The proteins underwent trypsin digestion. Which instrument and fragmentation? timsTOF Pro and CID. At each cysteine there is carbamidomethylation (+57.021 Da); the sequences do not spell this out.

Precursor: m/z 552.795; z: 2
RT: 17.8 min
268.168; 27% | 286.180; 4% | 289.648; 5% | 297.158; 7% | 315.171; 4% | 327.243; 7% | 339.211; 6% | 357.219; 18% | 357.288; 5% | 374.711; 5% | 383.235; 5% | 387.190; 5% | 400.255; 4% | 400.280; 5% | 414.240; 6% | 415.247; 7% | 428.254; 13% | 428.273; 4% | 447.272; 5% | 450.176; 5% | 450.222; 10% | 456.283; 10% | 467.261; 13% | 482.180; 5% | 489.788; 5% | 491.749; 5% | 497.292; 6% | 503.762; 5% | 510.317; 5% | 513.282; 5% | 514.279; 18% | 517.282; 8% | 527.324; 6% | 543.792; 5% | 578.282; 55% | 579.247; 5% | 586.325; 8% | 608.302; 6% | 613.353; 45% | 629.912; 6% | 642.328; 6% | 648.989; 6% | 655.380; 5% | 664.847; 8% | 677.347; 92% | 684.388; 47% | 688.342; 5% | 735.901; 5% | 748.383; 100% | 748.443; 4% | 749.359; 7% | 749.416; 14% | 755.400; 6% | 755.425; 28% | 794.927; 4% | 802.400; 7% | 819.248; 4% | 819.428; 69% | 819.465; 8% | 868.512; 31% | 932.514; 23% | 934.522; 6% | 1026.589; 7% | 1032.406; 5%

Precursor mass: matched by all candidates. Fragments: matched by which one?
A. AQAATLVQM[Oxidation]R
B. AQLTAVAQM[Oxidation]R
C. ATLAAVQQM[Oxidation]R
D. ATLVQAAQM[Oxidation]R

The answer is ATLAAVQQM[Oxidation]R, option C.

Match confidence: 99%
Peaks accounted for:
y6	748.38
y5	677.35
y7	819.43
y4	578.28
y6-CH4SO	684.39
y8-CH4SO	868.51
y7-CH4SO	755.43
b3-H2O	268.17
y8	932.51
b4	357.22
y4-CH4SO	514.28
b5	428.25
y3	450.22
y9++	517.28
y7-NH3	802.40
b6	527.32
b4-H2O	339.21
b7	655.38
precursor-H2O++	543.79
b3	286.18